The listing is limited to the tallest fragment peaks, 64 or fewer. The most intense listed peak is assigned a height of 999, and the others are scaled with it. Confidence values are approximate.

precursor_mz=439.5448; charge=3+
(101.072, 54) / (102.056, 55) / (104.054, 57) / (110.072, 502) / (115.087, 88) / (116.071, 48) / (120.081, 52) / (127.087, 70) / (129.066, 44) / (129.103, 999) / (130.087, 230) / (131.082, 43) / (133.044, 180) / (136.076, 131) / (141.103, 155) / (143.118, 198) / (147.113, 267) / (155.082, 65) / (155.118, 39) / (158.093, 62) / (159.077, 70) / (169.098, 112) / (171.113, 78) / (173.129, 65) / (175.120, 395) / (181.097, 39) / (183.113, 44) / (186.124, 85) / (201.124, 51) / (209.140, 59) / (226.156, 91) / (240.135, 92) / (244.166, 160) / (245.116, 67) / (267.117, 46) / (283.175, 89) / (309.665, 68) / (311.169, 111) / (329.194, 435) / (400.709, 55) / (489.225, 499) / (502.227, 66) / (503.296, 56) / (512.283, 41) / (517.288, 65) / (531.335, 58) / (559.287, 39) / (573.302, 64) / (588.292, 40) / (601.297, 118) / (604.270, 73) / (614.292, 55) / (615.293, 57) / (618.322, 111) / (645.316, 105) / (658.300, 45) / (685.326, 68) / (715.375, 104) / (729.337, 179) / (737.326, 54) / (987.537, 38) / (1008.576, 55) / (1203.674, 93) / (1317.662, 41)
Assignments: y1 +R (175.120) | y3 +PG (329.194) | y4 +C(cam) (489.225) | y4²⁺ (245.116) | y5 +V (588.292) | y6 +G (645.316) | b2 +AP (169.098) | b5 +K(cam)SA (512.283) | b7 +C(cam)G (729.337) | y1-NH3 (158.093) | y11-H2O²⁺ (614.292) | a2 (141.103) | int(PK(cam)SAC(cam)G) (658.300) | Imm-C(cam) (133.044)
Peptide: APK(cam)SAC(cam)GVC(cam)PGR
Reliability: favoured, 70%
Runners-up: (cam)-APKSAC(cam)GVC(cam)PGR, outside chance, 15%
These differ only in where the modification sits.
Protein match: Large ribosomal subunit protein eL34 (Rpl34, Q9D1R9)
Taxon: Mus musculus
Precursor neutral mass: 1315.613 Da

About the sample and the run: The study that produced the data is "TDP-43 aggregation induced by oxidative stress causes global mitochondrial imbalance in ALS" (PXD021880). In terms of species, the sample is from Mus musculus. Peptides were generated by digestion with trypsin. Spectrometer: Q Exactive HF. Fragment m/z values are singly charged equivalents where a charge could be assigned, and as recorded otherwise.